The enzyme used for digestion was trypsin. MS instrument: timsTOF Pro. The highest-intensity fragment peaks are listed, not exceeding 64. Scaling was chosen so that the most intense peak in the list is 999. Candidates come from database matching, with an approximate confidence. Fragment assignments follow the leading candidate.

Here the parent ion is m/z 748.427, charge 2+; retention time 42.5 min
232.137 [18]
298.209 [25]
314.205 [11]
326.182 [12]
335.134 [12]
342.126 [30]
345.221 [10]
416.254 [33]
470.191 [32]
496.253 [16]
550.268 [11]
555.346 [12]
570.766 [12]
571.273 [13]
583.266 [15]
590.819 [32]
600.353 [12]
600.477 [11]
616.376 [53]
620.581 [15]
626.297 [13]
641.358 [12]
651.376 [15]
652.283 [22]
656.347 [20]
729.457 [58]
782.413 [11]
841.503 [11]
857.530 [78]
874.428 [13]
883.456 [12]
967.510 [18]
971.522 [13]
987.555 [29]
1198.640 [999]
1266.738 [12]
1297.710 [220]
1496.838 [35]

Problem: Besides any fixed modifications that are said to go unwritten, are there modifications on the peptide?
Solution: Nope.

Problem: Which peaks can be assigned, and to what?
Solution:
m/z 232.137: y2 +GR
m/z 345.221: y3 +I
m/z 416.254: y4 +A
m/z 616.376: y6 +SL
m/z 729.457: y7 +L
m/z 857.530: y8 +Q
m/z 1198.640: y11 +PDE
m/z 1297.710: y12 +V
m/z 298.209: b3 +VVV
m/z 967.510: b9
m/z 590.819: y11-H2O++
m/z 314.205: int. LSL
m/z 342.126: int. PDE
m/z 583.266: int. PDEQL

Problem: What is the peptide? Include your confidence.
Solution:
1. VVVPDEQLSLAIGR 99%

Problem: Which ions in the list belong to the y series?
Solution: y2, y3, y4, y6, y7, y8, y11 and y12.